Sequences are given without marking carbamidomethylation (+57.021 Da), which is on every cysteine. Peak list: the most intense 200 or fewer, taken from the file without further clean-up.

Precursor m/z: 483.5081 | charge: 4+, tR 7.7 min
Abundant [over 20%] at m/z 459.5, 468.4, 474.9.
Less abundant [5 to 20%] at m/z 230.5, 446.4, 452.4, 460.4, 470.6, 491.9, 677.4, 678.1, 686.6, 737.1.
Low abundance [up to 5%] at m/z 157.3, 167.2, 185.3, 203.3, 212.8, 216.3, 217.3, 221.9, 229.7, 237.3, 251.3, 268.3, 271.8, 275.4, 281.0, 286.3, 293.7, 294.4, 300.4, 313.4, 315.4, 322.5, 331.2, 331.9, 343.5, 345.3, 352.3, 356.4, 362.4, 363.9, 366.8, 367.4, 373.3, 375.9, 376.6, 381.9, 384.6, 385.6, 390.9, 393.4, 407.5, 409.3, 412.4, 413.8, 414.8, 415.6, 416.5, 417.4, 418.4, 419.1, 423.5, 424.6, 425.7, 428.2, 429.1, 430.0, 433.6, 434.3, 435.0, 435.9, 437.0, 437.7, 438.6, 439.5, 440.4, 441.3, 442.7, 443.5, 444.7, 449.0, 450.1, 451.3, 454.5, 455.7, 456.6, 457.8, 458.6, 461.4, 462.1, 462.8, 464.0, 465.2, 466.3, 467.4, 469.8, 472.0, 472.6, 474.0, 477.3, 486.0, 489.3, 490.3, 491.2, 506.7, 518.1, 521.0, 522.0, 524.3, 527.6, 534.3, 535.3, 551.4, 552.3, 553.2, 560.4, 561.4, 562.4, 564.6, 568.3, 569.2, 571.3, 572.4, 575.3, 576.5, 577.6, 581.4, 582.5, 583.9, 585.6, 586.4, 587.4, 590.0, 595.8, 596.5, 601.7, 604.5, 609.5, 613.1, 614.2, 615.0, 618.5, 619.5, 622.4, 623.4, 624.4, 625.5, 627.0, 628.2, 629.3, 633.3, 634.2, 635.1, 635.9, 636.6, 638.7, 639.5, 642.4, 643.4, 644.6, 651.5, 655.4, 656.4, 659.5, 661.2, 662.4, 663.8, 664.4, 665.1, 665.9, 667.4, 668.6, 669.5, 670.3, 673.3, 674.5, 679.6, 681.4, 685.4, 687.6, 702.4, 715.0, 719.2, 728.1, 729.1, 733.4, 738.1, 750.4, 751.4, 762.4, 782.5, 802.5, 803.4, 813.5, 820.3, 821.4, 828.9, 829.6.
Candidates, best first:
  KADSSPVKAGVETTTPSKQ (90%)
Mods: none
Cleavages seen: 5 of 18
Observed mass: 1930.003 Da
Peptide ends: one end was not made by the enzyme
Identified fragments: 459.5: y4, 491.9: b15+++, 446.4: y8++, 452.4: b14-NH3+++ or b14-H2O+++, 677.4: b14-H2O++, 686.6: b14++, 737.1: b15++, 460.4: y4 isotope, 230.5: y4++, 560.4: y5, 585.6: b12++, 635.9: b13++, 627.0: b13-H2O++, 561.4: y5 isotope

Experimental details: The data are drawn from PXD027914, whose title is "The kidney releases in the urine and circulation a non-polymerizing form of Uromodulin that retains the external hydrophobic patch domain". Species: Homo sapiens. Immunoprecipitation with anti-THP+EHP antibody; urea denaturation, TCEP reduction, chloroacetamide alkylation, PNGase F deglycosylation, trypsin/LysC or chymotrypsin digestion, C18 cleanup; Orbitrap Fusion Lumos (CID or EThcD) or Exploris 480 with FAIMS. The sample: method: Orbitrap Fusion Lumos, chymotrypsin digest, CID. The enzyme used for digestion was chymotrypsin. Fragmentation was carried out by CID. Fragment m/z values are accurate only to about 0.5.